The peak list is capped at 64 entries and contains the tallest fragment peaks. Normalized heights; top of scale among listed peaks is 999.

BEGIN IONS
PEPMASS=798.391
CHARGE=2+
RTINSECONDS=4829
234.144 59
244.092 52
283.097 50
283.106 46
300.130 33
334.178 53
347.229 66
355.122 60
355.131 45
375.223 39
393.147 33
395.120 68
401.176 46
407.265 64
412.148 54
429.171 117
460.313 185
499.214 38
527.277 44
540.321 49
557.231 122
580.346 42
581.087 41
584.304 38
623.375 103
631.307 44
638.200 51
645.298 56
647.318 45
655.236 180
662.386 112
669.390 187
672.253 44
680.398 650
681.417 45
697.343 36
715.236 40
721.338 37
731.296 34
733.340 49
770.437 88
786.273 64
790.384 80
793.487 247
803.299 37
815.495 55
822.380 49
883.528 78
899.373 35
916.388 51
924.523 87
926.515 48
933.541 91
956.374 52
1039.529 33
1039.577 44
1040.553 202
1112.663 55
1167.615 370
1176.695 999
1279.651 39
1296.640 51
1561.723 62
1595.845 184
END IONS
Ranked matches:
#1 ANNEQDMLGYLISK 99%
Modified residues: none | Chemical formula: C68H110N18O24S | Matched intensity: 48% | Bond coverage: 10 of 13 | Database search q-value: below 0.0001 | From protein: Probable alpha-1,2-galactosyltransferase gmh2 (gmh2, Q09681) | Position in protein: 275-288
What each peak is: 234.144 y2, 244.092 int NE, 283.106 b3-NH3, 300.130 b3, 334.178 int LGY, 347.229 y3, 401.176 a4, 412.148 b4-NH3, 429.171 b4, 460.313 y4, 557.231 b5, 584.304 y10++, 623.375 y5, 655.236 b6-NH3, 662.386 y6-H2O, 672.253 b6, 680.398 y6, 697.343 y12-NH3++, 786.273 b7-NH3, 793.487 y7, 803.299 b7, 899.373 b8-NH3, 916.388 b8, 924.523 y8, 956.374 b9-NH3, 1039.529 y9, 1167.615 y10, 1296.640 y11

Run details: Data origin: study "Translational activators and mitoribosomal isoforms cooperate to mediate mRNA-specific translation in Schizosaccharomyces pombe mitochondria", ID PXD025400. Sample organism: Schizosaccharomyces pombe 927. The study identifies translational activators (Cbp7, Cbp8) and partners controlling Cytb and Cox1 synthesis in fission yeast mitochondria. cMyc-tagged Cbp7, Mrh5 and Ppr4 were immunoprecipitated from mitochondrial extracts, with an untagged wild type as control, and co-purifying proteins were identified by LC-MS/MS. Anti-cMyc immunoprecipitation from mitochondria (Mg2+), short SDS-PAGE migration, Coomassie staining, in-gel trypsin digestion; nanoElute C18 Aurora column 100 min gradient, timsTOF Pro PASEF DDA, m/z 100-1700. Conditions of this sample: material: mitochondria; extract: anti-cMyc immunoprecipitate. Enzyme: trypsin. Instrument used: timsTOF Pro.